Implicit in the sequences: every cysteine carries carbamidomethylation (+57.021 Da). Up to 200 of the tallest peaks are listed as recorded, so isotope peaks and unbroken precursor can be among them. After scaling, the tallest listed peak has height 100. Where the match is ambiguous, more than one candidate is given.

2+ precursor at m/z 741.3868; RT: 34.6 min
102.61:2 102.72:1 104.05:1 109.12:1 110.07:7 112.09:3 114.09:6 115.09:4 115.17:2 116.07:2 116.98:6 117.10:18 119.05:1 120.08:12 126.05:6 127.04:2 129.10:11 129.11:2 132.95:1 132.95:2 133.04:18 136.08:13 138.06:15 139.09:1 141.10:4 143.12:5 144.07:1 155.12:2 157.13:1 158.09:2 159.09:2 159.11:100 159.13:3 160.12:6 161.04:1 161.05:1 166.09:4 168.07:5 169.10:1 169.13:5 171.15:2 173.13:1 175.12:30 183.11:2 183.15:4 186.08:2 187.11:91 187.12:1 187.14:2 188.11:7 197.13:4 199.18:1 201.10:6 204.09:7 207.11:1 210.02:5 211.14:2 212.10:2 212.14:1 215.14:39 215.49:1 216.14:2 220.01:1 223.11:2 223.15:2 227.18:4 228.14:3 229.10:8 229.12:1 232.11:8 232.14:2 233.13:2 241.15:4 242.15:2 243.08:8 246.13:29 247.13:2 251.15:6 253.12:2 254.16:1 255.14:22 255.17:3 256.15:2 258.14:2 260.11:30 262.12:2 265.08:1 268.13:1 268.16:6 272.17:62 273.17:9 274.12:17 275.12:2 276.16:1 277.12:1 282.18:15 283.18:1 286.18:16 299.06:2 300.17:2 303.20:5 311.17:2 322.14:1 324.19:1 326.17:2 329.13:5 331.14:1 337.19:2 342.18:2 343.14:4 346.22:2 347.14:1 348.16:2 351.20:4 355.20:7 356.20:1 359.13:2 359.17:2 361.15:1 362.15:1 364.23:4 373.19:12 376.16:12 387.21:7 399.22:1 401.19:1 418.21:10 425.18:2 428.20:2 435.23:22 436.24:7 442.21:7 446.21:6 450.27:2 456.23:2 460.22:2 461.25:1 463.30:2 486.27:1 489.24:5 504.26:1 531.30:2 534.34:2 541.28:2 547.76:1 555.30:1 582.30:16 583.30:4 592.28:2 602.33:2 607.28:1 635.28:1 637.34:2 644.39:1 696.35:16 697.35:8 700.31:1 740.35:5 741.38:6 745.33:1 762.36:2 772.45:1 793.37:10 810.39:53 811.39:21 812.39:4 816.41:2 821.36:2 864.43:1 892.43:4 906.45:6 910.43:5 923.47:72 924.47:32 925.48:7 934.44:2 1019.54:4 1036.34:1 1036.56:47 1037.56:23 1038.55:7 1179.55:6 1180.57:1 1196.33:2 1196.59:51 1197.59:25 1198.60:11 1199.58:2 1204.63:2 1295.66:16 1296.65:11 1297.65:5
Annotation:
  112.09 R-NH3 immonium
  120.08 F immonium
  129.11 R immonium
  133.04 C(cam) immonium
  136.08 Y immonium
  158.09 y(1)-NH3
  159.11 a(2)
  160.12 a(2) iso1
  169.10 b(2)-H2O
  175.12 y(1)
  187.11 b(2)
  188.11 b(2) iso1
  199.18 internal-LL-CO
  227.18 internal-LL
  228.14 internal-LN
  229.10 internal-NN
  232.11 internal-VC-CO
  246.13 internal-CL-CO
  247.13 internal-CL-CO iso1
  255.14 y(2)-NH3
  256.15 y(2)-NH3 iso1
  260.11 internal-VC
  262.12 internal-NF
  268.16 b(3)-H2O
  272.17 y(2)
  273.17 y(2) iso1
  274.12 internal-CL
  275.12 internal-CL iso1
  286.18 b(3)
  342.18 internal-LNN
  359.17 internal-VVC
  373.19 internal-VCL
  376.16 internal-NNF
  387.21 internal-CLL
  418.21 y(3)-NH3
  425.18 internal-NFY
  428.20 b(4)-H2O
  435.23 y(3)
  436.24 y(3) iso1
  446.21 b(4)
  486.27 internal-VCLL
  489.24 internal-LNNF
  541.28 b(5)-H2O
  582.30 y(4)
  583.30 y(4) iso1
  696.35 y(5)
  697.35 y(5) iso1
  741.38 parent 2+
  793.37 y(6)-NH3
  810.39 y(6)
  811.39 y(6) iso1
  812.39 y(6) iso2
  906.45 y(7)-NH3
  923.47 y(7)
  924.47 y(7) iso1
  925.48 y(7) iso2
  1019.54 y(8)-NH3
  1036.56 y(8)
  1037.56 y(8) iso1
  1196.59 y(9)
  1197.59 y(9) iso1
  1198.60 y(9) iso2
  1295.66 y(10)
  1296.65 y(10) iso1
  1297.65 y(10) iso2
First choice: SVVCLLNNFYPR - 99%
Formula: C67H104N18O18S | Calculated mass: 1480.7497 Da | Share of listed intensity explained: 72% | Bonds covered: 10 of 11 | Specificity: one end was not made by the enzyme

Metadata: Taxon: Homo sapiens. Digestion protease: trypsin. Data were collected with HCD fragmentation on Q Exactive.